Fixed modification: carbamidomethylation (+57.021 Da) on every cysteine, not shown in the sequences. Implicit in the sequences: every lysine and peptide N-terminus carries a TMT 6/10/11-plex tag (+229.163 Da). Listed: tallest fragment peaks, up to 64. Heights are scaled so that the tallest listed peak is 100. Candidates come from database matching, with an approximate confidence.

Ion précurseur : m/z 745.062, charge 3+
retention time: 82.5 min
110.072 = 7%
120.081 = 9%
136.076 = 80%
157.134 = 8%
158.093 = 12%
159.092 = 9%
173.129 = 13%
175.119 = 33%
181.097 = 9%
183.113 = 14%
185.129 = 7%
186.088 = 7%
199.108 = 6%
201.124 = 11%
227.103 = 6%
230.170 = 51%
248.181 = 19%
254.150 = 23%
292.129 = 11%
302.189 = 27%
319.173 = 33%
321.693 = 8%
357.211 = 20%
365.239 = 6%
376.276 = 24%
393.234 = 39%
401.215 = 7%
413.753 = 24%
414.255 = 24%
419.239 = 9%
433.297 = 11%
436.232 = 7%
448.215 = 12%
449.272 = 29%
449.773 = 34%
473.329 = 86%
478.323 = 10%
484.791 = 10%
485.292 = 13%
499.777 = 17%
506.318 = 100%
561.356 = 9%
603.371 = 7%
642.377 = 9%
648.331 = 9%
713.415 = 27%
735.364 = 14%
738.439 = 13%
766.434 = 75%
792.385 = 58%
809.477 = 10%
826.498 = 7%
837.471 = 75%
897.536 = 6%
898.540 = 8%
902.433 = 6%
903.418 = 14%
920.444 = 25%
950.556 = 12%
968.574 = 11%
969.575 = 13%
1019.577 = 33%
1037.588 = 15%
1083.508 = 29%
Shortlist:
  YLPYALSLYQGSSIEGSR | 0.99
Mods: only the fixed ones; Calculated monoisotopic mass: 2232.1629 Da; Explained intensity: 61%; Backbone bonds with an ion: 15 of 17; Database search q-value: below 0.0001; Protein match: Uncharacterized protein (Synpcc7942_0862, Q31PX7); Location: 29-46; Observed mass: 2232.164 Da; Residues whose order the peaks leave open: S13-I14, G16-S17
Matched peaks: {"y1": 175.119, "y3": 319.173, "y4": 448.215, "y6": 648.331, "y7": 735.364, "y8": 792.385, "y9": 920.444, "y10": 1083.508, "b1": 393.234, "b2": 506.318, "b3": 603.371, "b4": 766.434, "b5": 837.471, "b6": 950.556, "b7": 1037.588, "y1-NH3": 158.093, "y9-H2O": 902.433, "y9-NH3": 903.418, "b7-H2O": 1019.577, "a1": 365.239, "a2": 478.323, "a4": 738.439, "a5": 809.477, "int(AL-CO)": 157.134, "int(LS-CO)": 173.129, "int(LS-H2O)": 183.113, "int(AL)": 185.129, "int(QG)": 186.088, "int(LS)": 201.124, "int(YQ)": 292.129, "immonium Y": 136.076, "tag ion": 230.170}
Probably co-isolated: VGGAQAIAALAYGTATIPK, 3+, precursor 744.44. Ions: y1 376.276, y2 473.329, b5 642.377, b6 713.415, b7 826.498, b8 897.536, b9 968.574

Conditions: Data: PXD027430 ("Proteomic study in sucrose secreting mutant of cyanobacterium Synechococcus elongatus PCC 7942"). The biological material was derived from Synechococcus elongatus PCC 7942 = FACHB-805. The sample: strain: PCC 7942. Protein cleavage by trypsin. Mass spectrometer used: Q Exactive HF.